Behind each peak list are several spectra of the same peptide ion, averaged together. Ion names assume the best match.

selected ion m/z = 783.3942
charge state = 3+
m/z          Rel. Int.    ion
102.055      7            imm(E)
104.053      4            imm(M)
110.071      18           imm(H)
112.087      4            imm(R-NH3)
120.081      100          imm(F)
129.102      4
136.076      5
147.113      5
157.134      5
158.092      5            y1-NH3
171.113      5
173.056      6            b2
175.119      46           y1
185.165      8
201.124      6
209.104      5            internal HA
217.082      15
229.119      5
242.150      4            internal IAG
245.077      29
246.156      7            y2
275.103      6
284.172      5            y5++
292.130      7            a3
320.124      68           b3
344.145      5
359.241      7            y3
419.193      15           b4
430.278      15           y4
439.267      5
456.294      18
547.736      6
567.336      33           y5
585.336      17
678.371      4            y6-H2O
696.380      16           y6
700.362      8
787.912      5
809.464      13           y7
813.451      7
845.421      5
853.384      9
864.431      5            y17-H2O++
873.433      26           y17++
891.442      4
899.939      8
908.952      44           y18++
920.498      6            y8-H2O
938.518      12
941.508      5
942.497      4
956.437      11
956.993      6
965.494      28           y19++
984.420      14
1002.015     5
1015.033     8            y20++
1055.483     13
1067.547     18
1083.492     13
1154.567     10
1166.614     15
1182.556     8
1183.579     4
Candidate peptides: {"DGFVIAGGGGMVVVEELEHALAR with a sodium ion in place of a proton (+21.982 Da); the site is not settled": "99%"}

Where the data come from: The origin of the sample is Escherichia coli. MS2 fragmentation method: HCD.